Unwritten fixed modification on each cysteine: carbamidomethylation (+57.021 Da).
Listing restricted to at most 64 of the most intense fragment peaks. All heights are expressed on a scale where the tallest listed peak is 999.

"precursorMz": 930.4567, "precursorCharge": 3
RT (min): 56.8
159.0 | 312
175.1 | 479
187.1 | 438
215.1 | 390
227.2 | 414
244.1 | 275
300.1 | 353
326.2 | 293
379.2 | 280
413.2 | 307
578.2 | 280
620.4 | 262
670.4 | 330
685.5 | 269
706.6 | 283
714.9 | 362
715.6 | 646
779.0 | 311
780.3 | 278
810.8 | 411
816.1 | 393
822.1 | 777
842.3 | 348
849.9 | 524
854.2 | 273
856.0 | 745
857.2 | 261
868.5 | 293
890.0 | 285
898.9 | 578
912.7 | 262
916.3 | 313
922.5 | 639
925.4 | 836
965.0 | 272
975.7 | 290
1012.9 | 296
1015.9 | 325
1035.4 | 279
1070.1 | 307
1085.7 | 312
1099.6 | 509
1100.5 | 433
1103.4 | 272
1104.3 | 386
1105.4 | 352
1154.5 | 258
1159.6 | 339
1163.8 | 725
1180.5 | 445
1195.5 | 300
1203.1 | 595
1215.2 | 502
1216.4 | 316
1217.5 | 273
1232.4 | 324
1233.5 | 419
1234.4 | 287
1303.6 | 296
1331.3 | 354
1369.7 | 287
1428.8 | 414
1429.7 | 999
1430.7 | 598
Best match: DVLHQNFESYKPEVQELICVADR, probability 0.99
Modifications: only the fixed ones | Molecular formula: C122H189N33O40S | Calculated monoisotopic mass: 2788.3490 Da | Source protein: Tetratricopeptide repeat protein 13 (TTC13, Q8NBP0) | Observed mass: 2788.348 Da
Assignments: 175.1 (y1), 620.4 (y5), 975.7 (y8), 1103.4 (y9), 1428.8 (y12), 714.9 (y12^2), 779.0 (y13^2), 215.1 (b2), 854.2 (b7), 1233.5 (b10), 1085.7 (b18^2), 1215.2 (b20^2), 187.1 (a2), 300.1 (a3), 1154.5 (y19-NH3^2 or y19-H2O^2), 1234.4 (b10 isotope)

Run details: Organisms in this study: Homo sapiens and Human coronavirus OC43. Sample conditions: strain: HEK293; material: cells. Proteolytic enzyme: trypsin. These are HCD spectra acquired on Orbitrap Fusion Lumos. MS2 resolution: low (0.5 m/z tolerance).